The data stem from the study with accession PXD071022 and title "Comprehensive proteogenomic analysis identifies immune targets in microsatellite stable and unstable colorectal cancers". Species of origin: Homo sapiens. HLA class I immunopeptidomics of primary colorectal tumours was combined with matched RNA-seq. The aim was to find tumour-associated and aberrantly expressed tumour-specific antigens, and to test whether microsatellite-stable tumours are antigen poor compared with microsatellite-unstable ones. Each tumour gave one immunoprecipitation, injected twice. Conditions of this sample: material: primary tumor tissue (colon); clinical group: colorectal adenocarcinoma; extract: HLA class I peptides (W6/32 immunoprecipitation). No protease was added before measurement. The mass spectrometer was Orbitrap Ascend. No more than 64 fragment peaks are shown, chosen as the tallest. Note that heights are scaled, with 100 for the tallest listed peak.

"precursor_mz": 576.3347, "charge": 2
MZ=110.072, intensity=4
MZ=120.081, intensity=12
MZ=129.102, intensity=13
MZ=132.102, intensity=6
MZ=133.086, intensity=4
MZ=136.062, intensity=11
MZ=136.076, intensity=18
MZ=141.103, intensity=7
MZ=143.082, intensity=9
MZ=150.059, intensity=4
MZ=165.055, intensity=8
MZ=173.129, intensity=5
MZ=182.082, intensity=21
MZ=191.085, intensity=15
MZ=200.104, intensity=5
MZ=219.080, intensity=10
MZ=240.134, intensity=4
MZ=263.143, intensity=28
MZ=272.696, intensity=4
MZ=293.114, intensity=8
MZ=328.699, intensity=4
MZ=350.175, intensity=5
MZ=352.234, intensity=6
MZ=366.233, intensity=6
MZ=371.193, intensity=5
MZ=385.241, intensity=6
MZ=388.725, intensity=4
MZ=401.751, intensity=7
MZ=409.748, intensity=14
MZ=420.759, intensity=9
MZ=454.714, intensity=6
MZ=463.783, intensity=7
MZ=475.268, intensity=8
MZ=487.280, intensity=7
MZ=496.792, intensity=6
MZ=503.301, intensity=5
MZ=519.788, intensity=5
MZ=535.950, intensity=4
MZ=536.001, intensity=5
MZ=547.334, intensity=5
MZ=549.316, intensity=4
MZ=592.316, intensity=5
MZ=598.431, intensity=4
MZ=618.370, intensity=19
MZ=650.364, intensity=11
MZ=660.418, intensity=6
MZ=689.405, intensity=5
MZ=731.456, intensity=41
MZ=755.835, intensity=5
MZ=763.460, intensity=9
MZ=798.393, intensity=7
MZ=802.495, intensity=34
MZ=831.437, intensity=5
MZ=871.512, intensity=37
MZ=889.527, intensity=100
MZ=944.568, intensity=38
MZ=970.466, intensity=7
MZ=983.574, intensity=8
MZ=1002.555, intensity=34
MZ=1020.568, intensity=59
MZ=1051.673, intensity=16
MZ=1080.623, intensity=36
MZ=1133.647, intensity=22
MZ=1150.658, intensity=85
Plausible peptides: {"APAKHLIASML": 0.99}
Modifications: none
Theoretical neutral mass: 1150.6533 Da
Explained intensity: 52%
Cleavages seen: 8 of 10
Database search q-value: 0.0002
Protein: Serine/threonine-protein kinase PLK2 (PLK2, Q9NYY3)
Species: Homo sapiens
Precursor neutral mass: 1150.655 Da
Order taken from the database: K4-L6
Annotation:
* 132.102 = y1
* 263.143 = y2
* 350.175 = y3
* 983.574 = y9
* 1080.623 = y10
* 240.134 = b3
* 618.370 = b6
* 731.456 = b7
* 366.233 = b7²⁺
* 802.495 = b8
* 401.751 = b8²⁺
* 889.527 = b9
* 1020.568 = b10
* 487.280 = b5-H2O
* 871.512 = b9-H2O
* 1002.555 = b10-H2O
* 141.103 = a2
* 191.085 = int(SM-CO)
* 219.080 = int(SM)
* 547.334 = int(PAKHL)
* 660.418 = int(PAKHLI)
* 110.072 = imm(H)